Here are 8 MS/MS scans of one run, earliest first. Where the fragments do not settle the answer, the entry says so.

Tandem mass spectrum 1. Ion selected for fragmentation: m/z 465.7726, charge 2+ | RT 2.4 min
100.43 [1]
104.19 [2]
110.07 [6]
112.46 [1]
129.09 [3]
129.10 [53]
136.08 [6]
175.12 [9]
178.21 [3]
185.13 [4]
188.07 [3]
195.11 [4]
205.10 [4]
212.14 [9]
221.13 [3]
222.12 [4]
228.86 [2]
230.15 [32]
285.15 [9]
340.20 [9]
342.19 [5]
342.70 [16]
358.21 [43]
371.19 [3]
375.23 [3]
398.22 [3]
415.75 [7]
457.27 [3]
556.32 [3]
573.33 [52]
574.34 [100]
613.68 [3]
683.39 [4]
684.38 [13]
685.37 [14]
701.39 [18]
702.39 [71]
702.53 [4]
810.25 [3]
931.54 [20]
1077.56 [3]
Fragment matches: nothing assigned
Proposed peptides: no peptide assigned

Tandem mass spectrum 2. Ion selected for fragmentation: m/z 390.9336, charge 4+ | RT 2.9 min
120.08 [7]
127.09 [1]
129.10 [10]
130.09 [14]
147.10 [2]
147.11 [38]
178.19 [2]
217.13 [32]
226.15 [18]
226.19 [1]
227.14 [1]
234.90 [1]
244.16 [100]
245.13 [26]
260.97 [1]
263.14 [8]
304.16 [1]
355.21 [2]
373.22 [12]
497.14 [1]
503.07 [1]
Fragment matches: nothing assigned
Proposed peptides: no peptide assigned

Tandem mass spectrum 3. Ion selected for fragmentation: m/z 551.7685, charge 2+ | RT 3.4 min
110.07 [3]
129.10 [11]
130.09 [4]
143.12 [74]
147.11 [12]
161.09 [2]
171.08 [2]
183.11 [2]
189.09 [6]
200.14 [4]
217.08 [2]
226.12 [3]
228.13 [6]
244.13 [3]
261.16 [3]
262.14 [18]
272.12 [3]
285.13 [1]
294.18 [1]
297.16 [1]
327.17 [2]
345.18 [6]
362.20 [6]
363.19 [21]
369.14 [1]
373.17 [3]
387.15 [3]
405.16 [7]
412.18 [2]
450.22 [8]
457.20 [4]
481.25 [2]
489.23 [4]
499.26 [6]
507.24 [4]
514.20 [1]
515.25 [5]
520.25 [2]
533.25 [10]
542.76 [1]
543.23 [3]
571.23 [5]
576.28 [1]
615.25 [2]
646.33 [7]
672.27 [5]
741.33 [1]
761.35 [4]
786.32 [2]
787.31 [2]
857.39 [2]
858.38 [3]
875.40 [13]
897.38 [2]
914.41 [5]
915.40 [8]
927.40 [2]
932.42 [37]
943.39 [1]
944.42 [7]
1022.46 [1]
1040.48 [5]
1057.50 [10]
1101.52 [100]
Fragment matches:
- 147.11: y1 +K
- 261.16: y2 +N
- 875.40: y8
- 932.42: y9 +G
- 228.13: b3 +GIG
- 262.14: b6++ +TGH
- 129.10: y1-H2O
- 130.09: y1-NH3
- 244.13: y2-NH3
- 857.39: y8-H2O
- 858.38: y8-NH3
- 914.41: y9-H2O
- 915.40: y9-NH3
- 143.12: a2
- 200.14: a3
- 542.76: precursor-H2O++
- 110.07: imm. H
Proposed peptides:
1. GIGTGHTSMNK (0.75)

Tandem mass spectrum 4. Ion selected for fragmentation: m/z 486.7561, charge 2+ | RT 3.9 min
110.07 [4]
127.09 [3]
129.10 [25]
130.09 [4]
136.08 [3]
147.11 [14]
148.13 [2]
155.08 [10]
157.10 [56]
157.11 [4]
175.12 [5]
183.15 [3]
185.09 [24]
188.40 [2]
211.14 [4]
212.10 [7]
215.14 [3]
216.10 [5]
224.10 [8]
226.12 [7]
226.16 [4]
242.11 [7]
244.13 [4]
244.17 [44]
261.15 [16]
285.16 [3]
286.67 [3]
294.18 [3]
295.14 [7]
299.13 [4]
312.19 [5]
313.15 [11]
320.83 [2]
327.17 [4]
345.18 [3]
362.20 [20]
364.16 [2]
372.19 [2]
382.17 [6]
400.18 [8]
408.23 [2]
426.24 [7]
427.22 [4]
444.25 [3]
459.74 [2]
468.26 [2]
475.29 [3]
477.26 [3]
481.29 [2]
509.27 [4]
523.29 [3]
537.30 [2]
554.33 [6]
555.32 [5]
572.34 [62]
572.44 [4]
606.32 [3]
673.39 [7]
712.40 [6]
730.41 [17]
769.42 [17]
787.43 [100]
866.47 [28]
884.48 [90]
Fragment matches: nothing assigned
Proposed peptides: unknown

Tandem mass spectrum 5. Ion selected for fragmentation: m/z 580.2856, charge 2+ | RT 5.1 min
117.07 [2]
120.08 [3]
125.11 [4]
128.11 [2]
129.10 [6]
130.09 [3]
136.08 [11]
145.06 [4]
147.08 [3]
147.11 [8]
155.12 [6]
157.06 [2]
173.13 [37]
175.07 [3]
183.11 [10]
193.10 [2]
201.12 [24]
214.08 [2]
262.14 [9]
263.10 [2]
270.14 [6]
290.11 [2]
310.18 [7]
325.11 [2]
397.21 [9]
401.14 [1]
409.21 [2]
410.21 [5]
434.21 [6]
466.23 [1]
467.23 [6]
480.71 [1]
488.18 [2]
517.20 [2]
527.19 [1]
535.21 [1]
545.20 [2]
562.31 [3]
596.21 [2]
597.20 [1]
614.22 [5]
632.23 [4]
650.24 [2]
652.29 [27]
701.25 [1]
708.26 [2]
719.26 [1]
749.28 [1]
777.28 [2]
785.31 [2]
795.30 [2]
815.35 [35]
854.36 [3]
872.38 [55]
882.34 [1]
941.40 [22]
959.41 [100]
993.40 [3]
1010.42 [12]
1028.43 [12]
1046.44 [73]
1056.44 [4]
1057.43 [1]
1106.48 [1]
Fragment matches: nothing assigned
Proposed peptides: unidentified

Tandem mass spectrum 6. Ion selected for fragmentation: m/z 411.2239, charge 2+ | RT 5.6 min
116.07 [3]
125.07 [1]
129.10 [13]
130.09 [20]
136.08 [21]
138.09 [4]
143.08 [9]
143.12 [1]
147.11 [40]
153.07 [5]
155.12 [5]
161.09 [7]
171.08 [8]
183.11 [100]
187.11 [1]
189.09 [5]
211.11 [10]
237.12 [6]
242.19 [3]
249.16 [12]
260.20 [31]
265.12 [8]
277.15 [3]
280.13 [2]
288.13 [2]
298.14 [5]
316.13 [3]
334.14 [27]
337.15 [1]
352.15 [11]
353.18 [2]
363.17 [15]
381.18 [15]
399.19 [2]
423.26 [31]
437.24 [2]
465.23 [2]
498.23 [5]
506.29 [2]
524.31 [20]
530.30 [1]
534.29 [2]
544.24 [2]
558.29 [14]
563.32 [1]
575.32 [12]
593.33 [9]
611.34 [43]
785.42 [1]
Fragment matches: nothing assigned
Proposed peptides: unknown

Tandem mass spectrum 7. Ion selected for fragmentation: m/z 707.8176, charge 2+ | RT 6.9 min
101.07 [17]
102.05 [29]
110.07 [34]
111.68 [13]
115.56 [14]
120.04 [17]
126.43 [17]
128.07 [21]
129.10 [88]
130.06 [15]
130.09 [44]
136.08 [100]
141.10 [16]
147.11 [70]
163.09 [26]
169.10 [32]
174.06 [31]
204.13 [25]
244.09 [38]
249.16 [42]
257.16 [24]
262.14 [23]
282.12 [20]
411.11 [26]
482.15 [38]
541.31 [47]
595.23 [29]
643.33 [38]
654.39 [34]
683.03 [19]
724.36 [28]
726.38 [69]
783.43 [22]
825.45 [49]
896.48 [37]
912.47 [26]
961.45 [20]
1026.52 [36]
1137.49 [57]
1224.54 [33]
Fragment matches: nothing assigned
Proposed peptides: not identified

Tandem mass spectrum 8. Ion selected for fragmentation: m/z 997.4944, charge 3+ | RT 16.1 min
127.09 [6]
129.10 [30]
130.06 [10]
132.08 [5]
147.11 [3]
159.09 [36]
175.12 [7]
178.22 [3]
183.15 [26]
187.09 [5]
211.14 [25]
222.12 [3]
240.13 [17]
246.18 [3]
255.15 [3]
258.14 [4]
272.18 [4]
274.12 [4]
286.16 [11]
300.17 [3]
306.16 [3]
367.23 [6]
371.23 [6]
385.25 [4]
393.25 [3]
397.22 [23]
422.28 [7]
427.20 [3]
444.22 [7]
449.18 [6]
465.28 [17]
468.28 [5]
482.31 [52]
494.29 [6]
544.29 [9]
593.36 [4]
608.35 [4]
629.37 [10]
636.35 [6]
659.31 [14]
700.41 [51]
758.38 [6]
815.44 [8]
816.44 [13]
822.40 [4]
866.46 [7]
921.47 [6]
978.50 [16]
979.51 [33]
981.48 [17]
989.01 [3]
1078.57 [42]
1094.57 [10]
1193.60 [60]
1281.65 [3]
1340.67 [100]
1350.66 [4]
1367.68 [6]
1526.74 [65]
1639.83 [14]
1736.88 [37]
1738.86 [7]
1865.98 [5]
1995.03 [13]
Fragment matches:
- 147.11: y1 +K
- 246.18: y2 +V
- 393.25: y3 +F
- 494.29: y4 +T
- 593.36: y5 +V
- 866.46: y8 +GSE
- 981.48: y9 +D
- 1094.57: y10 +L
- 1367.68: y12 +SW
- 286.16: b2 +VW
- 1350.66: b12
- 129.10: y1-H2O
- 159.09: imm. W
Proposed peptides:
1. VWLGLSQHSVDQSWSWLDGSEVTFVK (0.90)
Molecular formula: C138H200N34O41
Apparently also in the isolation window: EKPLWFDVYDAFPPLR (2+), giving y1 175.12, b2 258.14, y3 385.25, b4 468.28, y4 482.31, y5 629.37, y6 700.41, y7 815.44, y8 978.50

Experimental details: The enzyme used for digestion was trypsin. Tandem mass spectra were obtained on Orbitrap Fusion Lumos.